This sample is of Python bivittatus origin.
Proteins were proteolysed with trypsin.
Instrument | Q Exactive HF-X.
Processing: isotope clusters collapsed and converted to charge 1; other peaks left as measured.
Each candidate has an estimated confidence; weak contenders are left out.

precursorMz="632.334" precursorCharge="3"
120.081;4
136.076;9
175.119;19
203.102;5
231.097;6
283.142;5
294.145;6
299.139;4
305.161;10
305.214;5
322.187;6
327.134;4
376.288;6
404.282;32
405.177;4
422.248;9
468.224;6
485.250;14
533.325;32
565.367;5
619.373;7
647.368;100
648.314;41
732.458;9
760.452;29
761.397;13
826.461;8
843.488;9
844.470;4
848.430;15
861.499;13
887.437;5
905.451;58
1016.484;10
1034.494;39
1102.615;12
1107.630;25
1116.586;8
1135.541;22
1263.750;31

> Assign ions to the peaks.
120.081 immonium F
136.076 immonium Y
175.119 y1
203.102 int TE-CO
231.097 int TE
299.139 int YY-CO
305.161 y2-NH3
305.214 intact tag
322.187 y2
327.134 int YY
376.288 a1
404.282 b1
468.224 y3-NH3
485.250 y3
533.325 b2
619.373 a3
647.368 b3
648.314 y4
732.458 a4
760.452 b4
761.397 y5
843.488 b5-H2O
844.470 b5-NH3
848.430 y6
861.499 b5
887.437 y7-H2O
905.451 y7
1016.484 y8-H2O
1034.494 y8
1116.586 b8-H2O
1135.541 y9

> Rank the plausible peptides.
  [+304.2071]-VENLTEGSIYYFR - firm, 99%

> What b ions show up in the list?
b1, b2, b3, b4 and b5.

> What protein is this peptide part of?
Titin (TTN, A0A9F5I8Y1), residues 23469 to 23481.